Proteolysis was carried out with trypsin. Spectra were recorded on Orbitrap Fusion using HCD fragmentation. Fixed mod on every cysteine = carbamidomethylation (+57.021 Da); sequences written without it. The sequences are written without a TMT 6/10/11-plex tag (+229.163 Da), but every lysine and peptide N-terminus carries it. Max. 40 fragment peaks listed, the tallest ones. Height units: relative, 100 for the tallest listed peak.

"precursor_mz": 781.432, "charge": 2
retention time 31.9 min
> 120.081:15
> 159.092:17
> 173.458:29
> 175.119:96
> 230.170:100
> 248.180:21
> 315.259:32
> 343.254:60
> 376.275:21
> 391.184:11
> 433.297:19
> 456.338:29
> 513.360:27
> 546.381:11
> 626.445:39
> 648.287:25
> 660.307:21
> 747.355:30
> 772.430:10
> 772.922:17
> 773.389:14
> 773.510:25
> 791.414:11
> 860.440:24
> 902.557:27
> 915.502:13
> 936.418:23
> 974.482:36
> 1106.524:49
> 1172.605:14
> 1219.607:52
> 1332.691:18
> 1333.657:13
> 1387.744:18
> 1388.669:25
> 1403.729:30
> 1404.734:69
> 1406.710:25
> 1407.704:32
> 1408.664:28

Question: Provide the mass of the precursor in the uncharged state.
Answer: (m/z − 1.00728) × 2 = 1560.849 Da.

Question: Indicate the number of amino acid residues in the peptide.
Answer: 11 residues long.

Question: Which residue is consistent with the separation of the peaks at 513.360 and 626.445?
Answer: The gap is 113.085, which matches leucine or isoleucine (L/I), residue mass 113.084.

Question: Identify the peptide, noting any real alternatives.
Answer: LLGIFEQNQDR
Estimated confidence: 0.99
Not ruled out: none found

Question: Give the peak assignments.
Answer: 175.119 y1; 660.307 y5; 936.418 y7; 1106.524 y9; 1219.607 y10; 343.254 b1; 456.338 b2; 513.360 b3; 626.445 b4; 773.510 b5; 902.557 b6; 1387.744 b10; 315.259 a1; 772.430 precursor-18^2; 772.922 precursor-17^2; 120.081 imm. F; 230.170 intact tag